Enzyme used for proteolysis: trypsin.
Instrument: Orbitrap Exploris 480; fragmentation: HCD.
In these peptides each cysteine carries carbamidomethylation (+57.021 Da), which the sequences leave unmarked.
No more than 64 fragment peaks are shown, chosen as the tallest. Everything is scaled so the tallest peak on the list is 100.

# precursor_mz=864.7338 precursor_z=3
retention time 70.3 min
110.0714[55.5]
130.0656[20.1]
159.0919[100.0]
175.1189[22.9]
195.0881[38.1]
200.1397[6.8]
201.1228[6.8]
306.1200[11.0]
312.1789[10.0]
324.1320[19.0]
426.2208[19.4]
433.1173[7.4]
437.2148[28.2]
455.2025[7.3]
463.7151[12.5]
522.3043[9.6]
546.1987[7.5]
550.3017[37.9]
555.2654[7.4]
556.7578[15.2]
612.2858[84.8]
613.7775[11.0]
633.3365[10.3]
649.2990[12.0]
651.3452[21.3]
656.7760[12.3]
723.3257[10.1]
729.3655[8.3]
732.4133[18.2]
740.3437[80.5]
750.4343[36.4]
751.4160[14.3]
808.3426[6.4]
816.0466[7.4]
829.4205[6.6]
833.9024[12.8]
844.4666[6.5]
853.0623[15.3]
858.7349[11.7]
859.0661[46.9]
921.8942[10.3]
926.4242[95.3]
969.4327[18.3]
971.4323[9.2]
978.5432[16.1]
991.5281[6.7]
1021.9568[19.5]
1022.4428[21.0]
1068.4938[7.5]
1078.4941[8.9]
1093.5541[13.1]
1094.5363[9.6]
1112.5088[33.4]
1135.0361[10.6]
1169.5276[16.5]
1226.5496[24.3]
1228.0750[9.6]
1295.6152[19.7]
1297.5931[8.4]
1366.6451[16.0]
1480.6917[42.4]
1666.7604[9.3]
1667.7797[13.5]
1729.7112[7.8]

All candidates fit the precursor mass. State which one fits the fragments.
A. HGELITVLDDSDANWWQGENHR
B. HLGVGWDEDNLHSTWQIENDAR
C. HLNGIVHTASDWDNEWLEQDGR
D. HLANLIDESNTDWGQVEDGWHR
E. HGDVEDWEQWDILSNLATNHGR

A (HGELITVLDDSDANWWQGENHR).

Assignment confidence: almost certain
Peak identities:
ion	m/z
y1	175.1189
y2	312.1789
y3	426.2208
y4	555.2654
y5	612.2858
y6	740.3437
y7	926.4242
y7^2+	463.7151
y8	1112.5088
y8^2+	556.7578
y9	1226.5496
y9^2+	613.7775
y10	1297.5931
y10^2+	649.2990
y14	1729.7112
y15^2+	921.8942
y16^2+	971.4323
y17^2+	1021.9568
y18^2+	1078.4941
y19^2+	1135.0361
y21^2+	1228.0750
b2	195.0881
b3	324.1320
b4	437.2148
b5	550.3017
b6	651.3452
b10	1093.5541
b12	1295.6152
b13	1366.6451
b14	1480.6917
b15	1666.7604
b15^2+	833.9024
y6-NH3	723.3257
y7-NH3^2+	455.2025
b3-H2O	306.1200
b6-H2O	633.3365
b7-H2O	732.4133
a5	522.3043
p-H2O^3+	858.7349
p-NH3^3+	859.0661
TV internal	201.1228
Imm-H	110.0714
Imm-W	159.0919